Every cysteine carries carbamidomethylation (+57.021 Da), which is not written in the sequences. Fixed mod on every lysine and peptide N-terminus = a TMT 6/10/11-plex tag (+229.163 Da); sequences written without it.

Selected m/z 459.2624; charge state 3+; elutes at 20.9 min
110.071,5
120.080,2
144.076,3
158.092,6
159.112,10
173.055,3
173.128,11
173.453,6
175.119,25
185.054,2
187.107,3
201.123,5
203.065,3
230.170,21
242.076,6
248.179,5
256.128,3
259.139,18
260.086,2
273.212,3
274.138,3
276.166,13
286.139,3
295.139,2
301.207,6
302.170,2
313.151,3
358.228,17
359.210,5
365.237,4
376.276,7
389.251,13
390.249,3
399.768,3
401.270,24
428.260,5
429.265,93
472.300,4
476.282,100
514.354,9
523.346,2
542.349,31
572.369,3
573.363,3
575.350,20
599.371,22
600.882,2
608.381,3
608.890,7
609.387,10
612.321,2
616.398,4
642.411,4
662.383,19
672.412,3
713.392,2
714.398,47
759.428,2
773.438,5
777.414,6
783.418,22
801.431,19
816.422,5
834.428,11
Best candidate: AGALGDSVSITR
Reliability: 99%
Lower-ranked matches: nothing close
Modified residues: only the fixed ones
Calculated mass: 1374.7670 Da
Backbone bonds with an ion: 11 of 11
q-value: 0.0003
Species: Arabidopsis thaliana
Measured neutral mass: 1374.765 Da
Peak identities:
158.092,y1-NH3
159.112,int. SV-CO
173.055,int. GD
173.128,int. SI-CO
175.119,y1
185.054,int. DS-H2O
187.107,int. SV
201.123,int. SI
203.065,int. DS
230.170,intact tag
242.076,int. GDS-H2O
256.128,int. SVS-H2O
259.139,y2-NH3
260.086,int. GDS
273.212,a1
274.138,int. SVS
276.166,y2
286.139,int. LGD
301.207,b1
302.170,int. SIT
358.228,b2
389.251,y3
401.270,a3
429.265,b3
476.282,y4
514.354,a4
542.349,b4
575.350,y5
599.371,b5
662.383,y6
714.398,b6
773.438,a7
777.414,y7
783.418,b7-H2O
801.431,b7
816.422,y8-H2O
834.428,y8

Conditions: Material from Arabidopsis thaliana was analysed. Sample conditions: material: seedling. The proteins were cleaved with trypsin. Acquisition: HCD on Q Exactive.